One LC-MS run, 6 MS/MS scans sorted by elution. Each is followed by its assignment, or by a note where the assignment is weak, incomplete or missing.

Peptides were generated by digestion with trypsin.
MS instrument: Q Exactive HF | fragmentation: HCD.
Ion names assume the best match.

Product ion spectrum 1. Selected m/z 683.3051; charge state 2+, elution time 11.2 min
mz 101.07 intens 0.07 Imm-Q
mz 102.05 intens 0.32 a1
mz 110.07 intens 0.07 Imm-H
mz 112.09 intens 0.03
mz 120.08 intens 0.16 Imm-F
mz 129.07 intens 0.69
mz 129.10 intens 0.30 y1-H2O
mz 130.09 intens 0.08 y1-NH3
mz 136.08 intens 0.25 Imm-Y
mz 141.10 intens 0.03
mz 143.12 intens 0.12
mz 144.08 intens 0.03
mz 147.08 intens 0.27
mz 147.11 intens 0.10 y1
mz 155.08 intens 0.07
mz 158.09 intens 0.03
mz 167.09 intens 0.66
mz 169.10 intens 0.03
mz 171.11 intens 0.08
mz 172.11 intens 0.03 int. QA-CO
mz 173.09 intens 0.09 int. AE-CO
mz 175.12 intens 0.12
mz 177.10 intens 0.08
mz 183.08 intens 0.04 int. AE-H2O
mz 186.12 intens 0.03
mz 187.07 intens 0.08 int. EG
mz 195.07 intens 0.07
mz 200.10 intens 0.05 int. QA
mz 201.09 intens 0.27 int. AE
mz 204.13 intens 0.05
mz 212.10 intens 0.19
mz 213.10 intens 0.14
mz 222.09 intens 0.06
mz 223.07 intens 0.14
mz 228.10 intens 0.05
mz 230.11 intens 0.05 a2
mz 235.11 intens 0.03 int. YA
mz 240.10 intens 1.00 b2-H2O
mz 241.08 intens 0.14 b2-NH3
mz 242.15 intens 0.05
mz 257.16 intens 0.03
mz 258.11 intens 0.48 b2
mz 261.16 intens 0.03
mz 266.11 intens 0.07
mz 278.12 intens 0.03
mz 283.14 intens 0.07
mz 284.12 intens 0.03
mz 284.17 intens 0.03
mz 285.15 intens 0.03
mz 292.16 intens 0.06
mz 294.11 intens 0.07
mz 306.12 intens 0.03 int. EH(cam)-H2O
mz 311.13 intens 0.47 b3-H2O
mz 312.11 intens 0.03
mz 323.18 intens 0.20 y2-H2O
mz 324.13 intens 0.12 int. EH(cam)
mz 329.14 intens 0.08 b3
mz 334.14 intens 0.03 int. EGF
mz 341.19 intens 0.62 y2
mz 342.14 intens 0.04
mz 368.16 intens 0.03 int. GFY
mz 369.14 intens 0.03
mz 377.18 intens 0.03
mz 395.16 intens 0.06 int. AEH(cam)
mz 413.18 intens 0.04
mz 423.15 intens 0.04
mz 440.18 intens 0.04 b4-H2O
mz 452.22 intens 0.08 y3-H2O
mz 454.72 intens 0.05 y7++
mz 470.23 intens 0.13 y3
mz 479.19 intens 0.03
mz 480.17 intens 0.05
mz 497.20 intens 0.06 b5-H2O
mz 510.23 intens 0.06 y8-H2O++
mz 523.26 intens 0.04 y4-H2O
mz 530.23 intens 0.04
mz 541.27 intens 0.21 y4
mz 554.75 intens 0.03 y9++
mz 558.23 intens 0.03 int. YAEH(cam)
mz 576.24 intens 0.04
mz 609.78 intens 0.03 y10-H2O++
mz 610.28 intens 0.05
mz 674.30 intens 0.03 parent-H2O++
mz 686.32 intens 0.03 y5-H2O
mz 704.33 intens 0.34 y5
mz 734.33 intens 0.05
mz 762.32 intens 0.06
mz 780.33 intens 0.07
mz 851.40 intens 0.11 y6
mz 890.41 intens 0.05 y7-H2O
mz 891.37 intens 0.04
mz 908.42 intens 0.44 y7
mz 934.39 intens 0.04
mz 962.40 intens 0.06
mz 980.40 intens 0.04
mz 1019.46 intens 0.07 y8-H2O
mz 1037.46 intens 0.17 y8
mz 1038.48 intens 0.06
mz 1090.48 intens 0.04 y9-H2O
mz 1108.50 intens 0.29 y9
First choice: EQAEGFYAEH(cam)K - medium, 75%

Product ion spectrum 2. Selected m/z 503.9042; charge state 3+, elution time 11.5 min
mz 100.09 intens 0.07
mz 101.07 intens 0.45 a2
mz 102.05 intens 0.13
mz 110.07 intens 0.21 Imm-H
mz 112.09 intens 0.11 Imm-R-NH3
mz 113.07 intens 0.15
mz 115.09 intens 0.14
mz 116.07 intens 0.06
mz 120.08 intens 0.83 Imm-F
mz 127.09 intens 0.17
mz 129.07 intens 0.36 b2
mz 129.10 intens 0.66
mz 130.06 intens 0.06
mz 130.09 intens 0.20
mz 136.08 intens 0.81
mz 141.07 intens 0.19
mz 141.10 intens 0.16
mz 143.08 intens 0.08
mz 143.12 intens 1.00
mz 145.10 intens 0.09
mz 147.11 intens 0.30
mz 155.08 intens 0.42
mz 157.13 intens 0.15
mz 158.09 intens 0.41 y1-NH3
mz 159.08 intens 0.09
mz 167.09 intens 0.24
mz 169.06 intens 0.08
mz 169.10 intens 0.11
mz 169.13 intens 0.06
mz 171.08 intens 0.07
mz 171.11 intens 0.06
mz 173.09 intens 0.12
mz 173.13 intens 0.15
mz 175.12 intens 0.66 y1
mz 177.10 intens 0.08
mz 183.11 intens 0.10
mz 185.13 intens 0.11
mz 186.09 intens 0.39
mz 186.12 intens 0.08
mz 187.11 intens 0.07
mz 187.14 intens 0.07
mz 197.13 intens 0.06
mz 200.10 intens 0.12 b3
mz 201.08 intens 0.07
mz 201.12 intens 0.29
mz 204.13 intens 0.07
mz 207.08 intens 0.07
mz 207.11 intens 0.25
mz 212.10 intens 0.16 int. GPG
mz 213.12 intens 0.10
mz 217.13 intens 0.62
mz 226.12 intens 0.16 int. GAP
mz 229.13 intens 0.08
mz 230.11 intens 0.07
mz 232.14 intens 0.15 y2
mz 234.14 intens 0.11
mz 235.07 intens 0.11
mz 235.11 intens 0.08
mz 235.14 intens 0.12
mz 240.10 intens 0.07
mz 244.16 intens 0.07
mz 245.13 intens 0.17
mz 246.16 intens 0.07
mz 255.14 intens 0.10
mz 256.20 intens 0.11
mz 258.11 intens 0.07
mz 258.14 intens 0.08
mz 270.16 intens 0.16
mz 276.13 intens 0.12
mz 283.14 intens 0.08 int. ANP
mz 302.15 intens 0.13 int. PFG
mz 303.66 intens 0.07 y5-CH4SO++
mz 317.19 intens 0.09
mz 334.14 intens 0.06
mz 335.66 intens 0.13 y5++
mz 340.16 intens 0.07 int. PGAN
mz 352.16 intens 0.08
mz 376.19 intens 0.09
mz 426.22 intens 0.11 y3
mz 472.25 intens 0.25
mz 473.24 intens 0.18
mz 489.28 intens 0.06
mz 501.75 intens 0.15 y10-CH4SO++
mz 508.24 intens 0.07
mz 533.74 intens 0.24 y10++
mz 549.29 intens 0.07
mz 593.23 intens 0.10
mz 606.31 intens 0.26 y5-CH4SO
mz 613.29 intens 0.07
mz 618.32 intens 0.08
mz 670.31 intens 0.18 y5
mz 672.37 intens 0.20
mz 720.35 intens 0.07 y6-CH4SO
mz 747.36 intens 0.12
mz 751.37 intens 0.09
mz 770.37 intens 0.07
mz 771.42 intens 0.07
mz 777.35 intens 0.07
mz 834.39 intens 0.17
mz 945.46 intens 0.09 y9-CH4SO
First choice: AGAPFGPGANPM(ox)H(cam)GR - medium, 70%

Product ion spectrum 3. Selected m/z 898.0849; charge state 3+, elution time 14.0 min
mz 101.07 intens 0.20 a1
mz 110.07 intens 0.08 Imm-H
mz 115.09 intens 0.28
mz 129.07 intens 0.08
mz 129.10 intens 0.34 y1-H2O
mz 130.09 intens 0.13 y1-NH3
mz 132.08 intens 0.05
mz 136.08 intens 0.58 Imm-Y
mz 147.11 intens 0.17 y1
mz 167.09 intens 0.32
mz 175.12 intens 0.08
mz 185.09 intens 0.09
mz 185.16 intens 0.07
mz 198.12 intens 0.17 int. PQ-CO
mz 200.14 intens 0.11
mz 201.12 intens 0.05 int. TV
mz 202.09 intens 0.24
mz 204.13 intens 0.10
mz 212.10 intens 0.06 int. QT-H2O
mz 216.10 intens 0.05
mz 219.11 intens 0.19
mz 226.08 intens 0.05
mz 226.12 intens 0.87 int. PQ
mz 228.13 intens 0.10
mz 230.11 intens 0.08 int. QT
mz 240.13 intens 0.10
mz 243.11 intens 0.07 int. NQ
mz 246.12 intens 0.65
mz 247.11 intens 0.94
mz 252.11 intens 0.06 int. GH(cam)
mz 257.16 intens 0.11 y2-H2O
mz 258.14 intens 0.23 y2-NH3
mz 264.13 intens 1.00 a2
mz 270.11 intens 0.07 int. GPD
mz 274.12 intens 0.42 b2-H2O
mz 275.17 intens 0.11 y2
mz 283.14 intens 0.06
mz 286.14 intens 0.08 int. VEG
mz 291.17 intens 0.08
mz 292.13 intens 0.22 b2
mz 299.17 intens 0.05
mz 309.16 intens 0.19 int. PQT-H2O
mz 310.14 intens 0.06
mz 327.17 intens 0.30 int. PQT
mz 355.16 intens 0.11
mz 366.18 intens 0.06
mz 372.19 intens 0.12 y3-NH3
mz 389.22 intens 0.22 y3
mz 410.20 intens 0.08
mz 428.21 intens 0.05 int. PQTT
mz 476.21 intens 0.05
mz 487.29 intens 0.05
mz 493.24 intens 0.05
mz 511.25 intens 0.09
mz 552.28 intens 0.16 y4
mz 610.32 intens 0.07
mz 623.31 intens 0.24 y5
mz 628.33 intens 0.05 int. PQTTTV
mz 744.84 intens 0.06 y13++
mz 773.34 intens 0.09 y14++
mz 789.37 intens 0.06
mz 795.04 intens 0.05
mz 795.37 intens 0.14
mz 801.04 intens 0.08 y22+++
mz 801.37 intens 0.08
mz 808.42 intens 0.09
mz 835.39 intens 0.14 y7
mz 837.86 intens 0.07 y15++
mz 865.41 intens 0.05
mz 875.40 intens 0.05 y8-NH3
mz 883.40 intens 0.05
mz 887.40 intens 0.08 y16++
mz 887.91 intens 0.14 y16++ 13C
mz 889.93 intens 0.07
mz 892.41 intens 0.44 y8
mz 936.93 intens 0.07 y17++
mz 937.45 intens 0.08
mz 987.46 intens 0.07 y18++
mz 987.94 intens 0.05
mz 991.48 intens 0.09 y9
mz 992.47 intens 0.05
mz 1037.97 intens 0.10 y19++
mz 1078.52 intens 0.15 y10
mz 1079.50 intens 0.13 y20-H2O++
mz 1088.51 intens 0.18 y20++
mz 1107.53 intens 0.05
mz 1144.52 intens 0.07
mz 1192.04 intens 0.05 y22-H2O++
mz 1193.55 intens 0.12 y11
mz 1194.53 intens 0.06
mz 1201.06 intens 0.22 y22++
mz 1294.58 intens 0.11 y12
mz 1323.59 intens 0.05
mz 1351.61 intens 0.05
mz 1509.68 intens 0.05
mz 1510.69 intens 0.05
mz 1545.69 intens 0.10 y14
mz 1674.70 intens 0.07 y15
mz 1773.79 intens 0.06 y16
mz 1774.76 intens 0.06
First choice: QYPQTTTVVEGH(cam)TDSVGPDAYNQK - medium, 75%

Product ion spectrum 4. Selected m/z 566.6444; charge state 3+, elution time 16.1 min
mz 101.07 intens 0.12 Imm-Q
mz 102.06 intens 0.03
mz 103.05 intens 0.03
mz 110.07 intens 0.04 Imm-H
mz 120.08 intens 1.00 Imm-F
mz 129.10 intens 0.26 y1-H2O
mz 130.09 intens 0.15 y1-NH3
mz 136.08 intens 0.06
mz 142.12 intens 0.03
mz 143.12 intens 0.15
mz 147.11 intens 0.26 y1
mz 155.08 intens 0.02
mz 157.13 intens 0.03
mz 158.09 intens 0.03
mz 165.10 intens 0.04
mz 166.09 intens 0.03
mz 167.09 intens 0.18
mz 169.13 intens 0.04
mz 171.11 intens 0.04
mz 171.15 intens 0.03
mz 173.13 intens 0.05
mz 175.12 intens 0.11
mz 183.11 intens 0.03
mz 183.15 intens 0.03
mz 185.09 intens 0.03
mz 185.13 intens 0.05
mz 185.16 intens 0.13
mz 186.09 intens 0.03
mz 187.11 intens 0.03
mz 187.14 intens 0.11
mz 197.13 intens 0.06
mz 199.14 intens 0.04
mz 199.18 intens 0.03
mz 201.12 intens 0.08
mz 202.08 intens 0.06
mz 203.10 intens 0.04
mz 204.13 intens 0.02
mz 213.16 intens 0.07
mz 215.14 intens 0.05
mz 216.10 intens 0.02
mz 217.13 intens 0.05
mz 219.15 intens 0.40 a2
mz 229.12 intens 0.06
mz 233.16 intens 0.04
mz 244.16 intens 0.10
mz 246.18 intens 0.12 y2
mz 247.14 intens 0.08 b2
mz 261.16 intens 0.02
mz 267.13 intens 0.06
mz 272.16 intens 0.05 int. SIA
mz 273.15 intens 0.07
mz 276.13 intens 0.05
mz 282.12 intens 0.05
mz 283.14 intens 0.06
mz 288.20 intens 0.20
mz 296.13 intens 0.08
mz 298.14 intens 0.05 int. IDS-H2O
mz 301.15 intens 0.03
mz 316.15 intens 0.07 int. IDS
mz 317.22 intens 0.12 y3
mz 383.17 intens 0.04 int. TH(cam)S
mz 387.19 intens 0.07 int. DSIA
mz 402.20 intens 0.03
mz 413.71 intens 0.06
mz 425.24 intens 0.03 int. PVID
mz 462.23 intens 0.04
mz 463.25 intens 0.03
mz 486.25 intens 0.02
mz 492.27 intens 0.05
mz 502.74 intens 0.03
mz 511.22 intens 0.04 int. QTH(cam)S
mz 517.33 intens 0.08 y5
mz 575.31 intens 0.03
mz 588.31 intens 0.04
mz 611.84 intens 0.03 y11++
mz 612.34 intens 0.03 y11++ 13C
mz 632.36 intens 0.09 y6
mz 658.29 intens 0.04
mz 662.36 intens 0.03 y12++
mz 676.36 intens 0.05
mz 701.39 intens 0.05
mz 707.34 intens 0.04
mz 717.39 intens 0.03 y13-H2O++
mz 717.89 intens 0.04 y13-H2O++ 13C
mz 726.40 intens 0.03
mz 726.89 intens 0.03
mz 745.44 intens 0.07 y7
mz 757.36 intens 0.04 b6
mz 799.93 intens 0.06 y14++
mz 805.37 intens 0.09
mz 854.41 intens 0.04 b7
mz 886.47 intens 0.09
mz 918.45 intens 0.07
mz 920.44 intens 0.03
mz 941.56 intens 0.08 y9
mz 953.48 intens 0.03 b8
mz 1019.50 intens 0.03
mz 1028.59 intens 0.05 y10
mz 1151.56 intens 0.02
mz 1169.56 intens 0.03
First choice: VFQTH(cam)SPVIDSIAVK - fairly high, 90%
Order not shown by the fragments: S11-I12

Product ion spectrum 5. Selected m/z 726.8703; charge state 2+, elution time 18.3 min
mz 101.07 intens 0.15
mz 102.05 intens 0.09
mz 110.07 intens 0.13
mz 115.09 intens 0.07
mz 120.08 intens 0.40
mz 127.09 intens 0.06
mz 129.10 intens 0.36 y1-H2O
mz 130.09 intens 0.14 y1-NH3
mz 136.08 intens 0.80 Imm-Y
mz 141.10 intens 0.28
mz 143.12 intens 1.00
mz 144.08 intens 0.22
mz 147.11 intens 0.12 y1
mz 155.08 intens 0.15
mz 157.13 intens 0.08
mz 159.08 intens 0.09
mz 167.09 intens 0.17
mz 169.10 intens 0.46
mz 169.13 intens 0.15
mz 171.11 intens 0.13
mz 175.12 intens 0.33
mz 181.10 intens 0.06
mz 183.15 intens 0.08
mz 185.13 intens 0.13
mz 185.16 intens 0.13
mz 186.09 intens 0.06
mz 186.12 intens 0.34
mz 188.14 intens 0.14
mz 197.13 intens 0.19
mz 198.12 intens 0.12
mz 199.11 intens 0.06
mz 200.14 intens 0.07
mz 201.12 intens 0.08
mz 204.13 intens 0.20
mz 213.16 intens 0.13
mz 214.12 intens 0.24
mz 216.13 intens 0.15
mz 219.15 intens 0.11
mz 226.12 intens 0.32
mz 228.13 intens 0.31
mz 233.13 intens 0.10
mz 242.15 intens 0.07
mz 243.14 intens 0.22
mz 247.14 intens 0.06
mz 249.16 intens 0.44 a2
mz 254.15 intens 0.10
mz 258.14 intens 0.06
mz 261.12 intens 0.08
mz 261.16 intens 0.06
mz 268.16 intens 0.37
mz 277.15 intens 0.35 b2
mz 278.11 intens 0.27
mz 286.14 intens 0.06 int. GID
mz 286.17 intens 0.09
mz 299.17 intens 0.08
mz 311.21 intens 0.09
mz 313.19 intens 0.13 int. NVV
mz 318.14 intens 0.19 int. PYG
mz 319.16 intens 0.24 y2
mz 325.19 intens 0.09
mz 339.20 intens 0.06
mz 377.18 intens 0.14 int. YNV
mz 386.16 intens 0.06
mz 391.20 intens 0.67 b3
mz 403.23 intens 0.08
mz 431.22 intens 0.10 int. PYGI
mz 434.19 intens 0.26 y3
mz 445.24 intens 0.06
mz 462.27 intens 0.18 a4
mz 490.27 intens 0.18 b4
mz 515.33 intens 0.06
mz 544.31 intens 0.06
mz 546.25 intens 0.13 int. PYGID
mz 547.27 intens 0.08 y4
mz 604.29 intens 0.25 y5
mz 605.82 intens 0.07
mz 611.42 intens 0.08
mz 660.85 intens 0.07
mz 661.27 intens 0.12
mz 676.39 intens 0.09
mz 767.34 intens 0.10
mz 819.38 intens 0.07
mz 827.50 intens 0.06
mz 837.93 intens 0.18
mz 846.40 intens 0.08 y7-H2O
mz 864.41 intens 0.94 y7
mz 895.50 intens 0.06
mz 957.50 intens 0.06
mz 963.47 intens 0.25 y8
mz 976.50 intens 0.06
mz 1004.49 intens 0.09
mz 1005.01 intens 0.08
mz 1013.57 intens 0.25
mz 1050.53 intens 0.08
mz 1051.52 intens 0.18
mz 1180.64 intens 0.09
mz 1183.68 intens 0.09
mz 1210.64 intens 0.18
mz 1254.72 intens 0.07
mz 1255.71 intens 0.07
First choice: LYNVVPYGIDD(cam)K - medium, 75%

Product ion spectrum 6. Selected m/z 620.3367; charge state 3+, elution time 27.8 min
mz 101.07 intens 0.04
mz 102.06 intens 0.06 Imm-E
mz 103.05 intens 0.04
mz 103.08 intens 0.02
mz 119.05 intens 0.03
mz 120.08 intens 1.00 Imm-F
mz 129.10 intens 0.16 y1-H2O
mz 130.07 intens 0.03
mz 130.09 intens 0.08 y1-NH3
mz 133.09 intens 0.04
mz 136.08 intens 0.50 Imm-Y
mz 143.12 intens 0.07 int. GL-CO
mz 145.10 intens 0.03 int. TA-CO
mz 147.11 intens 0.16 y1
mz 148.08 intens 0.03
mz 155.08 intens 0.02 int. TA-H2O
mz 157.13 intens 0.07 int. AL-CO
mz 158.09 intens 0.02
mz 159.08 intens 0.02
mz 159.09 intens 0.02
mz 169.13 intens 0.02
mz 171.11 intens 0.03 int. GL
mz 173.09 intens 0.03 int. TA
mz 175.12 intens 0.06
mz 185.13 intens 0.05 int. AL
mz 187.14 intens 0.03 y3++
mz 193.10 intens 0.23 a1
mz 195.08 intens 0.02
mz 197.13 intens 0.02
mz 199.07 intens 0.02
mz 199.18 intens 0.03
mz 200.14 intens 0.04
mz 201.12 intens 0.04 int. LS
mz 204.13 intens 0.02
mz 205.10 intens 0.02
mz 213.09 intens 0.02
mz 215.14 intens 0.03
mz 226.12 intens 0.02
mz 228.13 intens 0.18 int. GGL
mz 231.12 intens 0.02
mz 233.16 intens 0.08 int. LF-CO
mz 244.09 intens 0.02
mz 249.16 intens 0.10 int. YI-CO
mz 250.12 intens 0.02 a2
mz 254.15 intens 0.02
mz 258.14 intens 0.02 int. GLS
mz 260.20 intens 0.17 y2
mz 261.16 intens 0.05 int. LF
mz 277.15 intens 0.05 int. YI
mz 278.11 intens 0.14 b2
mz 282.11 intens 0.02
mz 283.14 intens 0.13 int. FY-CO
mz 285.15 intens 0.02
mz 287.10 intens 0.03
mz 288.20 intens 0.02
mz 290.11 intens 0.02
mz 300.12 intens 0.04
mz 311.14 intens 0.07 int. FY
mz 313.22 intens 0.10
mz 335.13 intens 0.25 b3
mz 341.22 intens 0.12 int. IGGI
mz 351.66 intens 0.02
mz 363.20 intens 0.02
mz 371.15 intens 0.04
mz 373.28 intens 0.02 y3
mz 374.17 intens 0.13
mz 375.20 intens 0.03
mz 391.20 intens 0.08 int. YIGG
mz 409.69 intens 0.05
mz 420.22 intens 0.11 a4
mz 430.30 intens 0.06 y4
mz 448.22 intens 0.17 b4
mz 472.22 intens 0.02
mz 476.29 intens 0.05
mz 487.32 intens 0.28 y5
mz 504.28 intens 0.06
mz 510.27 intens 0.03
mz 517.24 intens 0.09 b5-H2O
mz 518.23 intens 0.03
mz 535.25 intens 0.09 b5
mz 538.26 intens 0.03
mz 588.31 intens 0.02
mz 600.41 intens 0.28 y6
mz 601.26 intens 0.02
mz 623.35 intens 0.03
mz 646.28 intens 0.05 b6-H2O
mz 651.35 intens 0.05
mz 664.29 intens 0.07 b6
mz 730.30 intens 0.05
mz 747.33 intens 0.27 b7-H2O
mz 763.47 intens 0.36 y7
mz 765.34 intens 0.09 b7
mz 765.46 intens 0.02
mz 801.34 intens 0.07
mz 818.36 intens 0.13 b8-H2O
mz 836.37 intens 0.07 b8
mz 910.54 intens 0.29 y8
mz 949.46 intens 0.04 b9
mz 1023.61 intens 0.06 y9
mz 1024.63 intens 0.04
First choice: (cam)-YGGLSETALFYIGGIIK - medium, 70%